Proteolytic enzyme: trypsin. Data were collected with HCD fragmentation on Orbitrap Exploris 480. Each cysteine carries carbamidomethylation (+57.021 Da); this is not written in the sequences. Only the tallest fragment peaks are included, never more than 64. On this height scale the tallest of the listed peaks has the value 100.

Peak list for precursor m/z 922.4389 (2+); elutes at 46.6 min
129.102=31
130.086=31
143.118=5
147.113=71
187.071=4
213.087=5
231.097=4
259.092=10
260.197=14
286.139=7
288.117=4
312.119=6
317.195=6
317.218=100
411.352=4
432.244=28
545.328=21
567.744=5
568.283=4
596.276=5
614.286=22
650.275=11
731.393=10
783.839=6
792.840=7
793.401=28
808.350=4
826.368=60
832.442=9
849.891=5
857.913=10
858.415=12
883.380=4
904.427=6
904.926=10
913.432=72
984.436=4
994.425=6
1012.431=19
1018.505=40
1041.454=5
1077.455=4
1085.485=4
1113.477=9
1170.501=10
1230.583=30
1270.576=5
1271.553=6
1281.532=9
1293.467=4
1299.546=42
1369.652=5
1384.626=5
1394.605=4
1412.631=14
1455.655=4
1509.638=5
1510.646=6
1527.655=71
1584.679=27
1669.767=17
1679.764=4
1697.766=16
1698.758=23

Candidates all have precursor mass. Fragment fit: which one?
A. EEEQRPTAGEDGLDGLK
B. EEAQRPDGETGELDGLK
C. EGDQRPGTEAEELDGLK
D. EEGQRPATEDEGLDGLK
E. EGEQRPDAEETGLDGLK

It's B: EEAQRPDGETGELDGLK. b and y ions matched in the spectrum: 15 for A, 25 for B, 16 for C, 17 for D and 17 for E.

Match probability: 99%
Peak identities: {"129.102": "y1-H2O", "130.086": "y1-NH3", "147.113": "y1", "187.071": "internal-GE", "213.087": "internal-PD", "231.097": "a2", "259.092": "b2", "260.197": "y2", "286.139": "internal-LDG", "288.117": "internal-GET", "312.119": "b3-H2O", "317.218": "y3", "432.244": "y4", "545.328": "y5", "596.276": "b5-H2O", "614.286": "b5", "650.275": "b12²⁺", "731.393": "y7", "783.839": "b15-H2O²⁺", "792.840": "b15²⁺", "793.401": "y15²⁺", "808.350": "b7-H2O", "826.368": "b7", "832.442": "y8", "857.913": "y16²⁺", "858.415": "y16²⁺+i", "883.380": "b8", "913.432": "parent-H2O²⁺", "984.436": "a9", "994.425": "b9-H2O", "1012.431": "b9", "1018.505": "y10", "1085.485": "a10", "1113.477": "b10", "1170.501": "b11", "1230.583": "y12", "1271.553": "a12", "1281.532": "b12-H2O", "1299.546": "b12", "1369.652": "y13-NH3", "1384.626": "a13", "1394.605": "b13-H2O", "1412.631": "b13", "1509.638": "b14-H2O", "1510.646": "b14-H2O+i", "1527.655": "b14", "1584.679": "b15", "1669.767": "a16", "1679.764": "b16-H2O", "1697.766": "b16", "1698.758": "b16+i"}